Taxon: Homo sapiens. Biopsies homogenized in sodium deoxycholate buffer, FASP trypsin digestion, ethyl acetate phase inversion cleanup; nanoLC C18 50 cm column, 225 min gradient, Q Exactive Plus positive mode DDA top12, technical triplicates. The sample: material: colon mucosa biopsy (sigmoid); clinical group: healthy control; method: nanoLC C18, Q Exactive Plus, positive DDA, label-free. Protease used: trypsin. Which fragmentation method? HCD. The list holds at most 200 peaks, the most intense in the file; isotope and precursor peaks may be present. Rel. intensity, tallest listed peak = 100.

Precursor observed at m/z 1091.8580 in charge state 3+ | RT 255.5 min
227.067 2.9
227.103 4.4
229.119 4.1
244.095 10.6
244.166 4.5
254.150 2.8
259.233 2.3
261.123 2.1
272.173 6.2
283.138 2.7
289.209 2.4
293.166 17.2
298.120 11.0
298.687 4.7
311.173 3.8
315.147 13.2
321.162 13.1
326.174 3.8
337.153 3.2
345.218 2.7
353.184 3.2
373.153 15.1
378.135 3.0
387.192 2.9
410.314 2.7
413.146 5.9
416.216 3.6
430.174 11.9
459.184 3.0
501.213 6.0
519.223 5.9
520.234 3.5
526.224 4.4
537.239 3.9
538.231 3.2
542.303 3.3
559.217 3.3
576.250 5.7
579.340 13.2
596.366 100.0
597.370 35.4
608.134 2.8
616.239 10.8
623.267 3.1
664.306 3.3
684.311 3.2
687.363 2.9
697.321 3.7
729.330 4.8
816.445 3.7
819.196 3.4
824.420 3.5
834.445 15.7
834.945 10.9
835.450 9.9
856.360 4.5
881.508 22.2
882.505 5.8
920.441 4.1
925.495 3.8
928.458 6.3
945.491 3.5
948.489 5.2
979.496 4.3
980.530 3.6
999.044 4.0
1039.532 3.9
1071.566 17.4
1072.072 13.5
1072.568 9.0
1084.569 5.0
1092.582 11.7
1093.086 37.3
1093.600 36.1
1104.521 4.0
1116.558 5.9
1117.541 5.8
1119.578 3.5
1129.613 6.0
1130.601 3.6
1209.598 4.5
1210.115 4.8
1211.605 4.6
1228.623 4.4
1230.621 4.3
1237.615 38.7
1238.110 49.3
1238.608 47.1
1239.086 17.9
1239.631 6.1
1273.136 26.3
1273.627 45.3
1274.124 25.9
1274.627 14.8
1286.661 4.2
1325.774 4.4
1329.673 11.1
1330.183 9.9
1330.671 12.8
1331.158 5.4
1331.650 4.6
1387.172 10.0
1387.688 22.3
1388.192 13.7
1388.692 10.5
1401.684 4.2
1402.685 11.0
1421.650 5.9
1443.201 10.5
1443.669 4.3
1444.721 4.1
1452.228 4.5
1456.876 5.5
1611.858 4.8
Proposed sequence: DAWQDLAGC[Carbamidomethyl]DFVLDLISQTEDLGDPARPR, probability 90%
PTMs: carbamidomethylation on C9; Monoisotopic mass: 3272.5408 Da; Precursor mass error: +3.5 ppm; Protein match: Unconventional myosin-XVB (MYO15B, Q96JP2); Protein positions: 1757-1785; Measured neutral mass: 3272.552 Da
Assigned peaks: 229.119 int DL, 244.095 int QD, 272.173 y2, 298.687 y5(2+), 315.147 int WQ, 373.153 b3, 430.174 int WQD, 501.213 b4, 579.340 y5-17, 596.366 y5, 597.370 y5 iso1, 616.239 b5, 729.330 b6, 834.445 y15(2+), 834.945 y15(2+) iso1, 835.450 y15(2+) iso2, 881.508 y8, 882.505 y8 iso1, 948.489 y17(2+), 979.496 y9-17, 1071.566 y19(2+), 1072.072 y19(2+) iso1, 1072.568 y19(2+) iso2, 1209.598 y11-17, 1228.623 y22-18(2+), 1237.615 y22(2+), 1238.110 y22(2+) iso1, 1238.608 y22(2+) iso2, 1273.136 y23(2+), 1273.627 y23(2+) iso1, 1274.124 y23(2+) iso2, 1274.627 y23(2+) iso3, 1329.673 y24(2+), 1330.183 y24(2+) iso1, 1387.172 y25(2+)